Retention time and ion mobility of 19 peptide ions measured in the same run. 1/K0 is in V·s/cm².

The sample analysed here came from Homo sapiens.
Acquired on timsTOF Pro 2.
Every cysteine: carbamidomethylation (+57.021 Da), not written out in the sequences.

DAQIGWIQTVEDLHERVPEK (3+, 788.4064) RT 78.6 min; 1/K0 = 1.018
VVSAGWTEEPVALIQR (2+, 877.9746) RT 78.9 min; 1/K0 = 1.115
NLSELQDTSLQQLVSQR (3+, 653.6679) RT 79.6 min; 1/K0 = 0.918
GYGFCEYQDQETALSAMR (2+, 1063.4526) RT 72.1 min; 1/K0 = 1.204
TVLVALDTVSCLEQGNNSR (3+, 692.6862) RT 81.0 min; 1/K0 = 0.983
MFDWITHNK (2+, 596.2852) RT 61.3 min; 1/K0 = 0.932
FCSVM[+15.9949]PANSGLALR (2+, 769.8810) RT 59.9 min; 1/K0 = 1.059
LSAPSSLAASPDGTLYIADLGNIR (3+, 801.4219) RT 91.3 min; 1/K0 = 1.059
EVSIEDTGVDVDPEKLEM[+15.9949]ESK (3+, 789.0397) RT 69.9 min; 1/K0 = 0.950
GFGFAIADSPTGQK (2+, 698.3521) RT 66.5 min; 1/K0 = 1.012
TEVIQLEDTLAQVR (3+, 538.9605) RT 79.5 min; 1/K0 = 0.875
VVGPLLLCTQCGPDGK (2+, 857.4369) RT 69.6 min; 1/K0 = 1.110
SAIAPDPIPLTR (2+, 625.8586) RT 66.1 min; 1/K0 = 0.946
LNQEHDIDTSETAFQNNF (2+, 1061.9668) RT 66.4 min; 1/K0 = 1.206
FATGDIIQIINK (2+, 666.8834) RT 80.3 min; 1/K0 = 0.995
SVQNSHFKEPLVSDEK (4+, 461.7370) RT 38.6 min; 1/K0 = 0.807
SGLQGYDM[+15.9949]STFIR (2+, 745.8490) RT 61.5 min; 1/K0 = 1.029
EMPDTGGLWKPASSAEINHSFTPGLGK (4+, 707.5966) RT 73.1 min; 1/K0 = 1.019
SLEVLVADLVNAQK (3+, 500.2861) RT 93.0 min; 1/K0 = 0.845